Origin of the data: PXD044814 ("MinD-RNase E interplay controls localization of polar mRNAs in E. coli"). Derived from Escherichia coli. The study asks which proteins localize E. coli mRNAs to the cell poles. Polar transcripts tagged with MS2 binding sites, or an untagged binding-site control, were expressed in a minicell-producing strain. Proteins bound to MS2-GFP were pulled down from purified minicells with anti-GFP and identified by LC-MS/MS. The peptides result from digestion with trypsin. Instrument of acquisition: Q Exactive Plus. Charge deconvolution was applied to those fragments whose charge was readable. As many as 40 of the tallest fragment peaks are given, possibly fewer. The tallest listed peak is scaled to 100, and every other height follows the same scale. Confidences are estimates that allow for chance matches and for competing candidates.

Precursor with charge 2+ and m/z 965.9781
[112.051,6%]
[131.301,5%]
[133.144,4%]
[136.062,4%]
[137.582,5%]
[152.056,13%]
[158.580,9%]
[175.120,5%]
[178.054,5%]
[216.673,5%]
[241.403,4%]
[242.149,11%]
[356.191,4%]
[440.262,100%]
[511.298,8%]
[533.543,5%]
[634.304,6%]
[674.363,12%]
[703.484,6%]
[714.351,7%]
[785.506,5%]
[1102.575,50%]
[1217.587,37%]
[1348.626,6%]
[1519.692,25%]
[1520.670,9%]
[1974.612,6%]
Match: VALQGNMDPSMLYAPPAR (probable, 90%)
PTMs: none; Calculated mass: 1929.9441 Da; Mass error: -1.3 ppm; Cleavages seen: 8 of 17; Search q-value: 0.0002; Precursor neutral mass: 1929.942 Da
Ions assigned: y1 +R at 175.120; y4 +PPA at 440.262; y5 +A at 511.298; y6 +Y at 674.363; y10 at 1102.575; y11 +D at 1217.587; y12 +M at 1348.626; y14 +GN at 1519.692; b7 at 714.351; int LQ at 242.149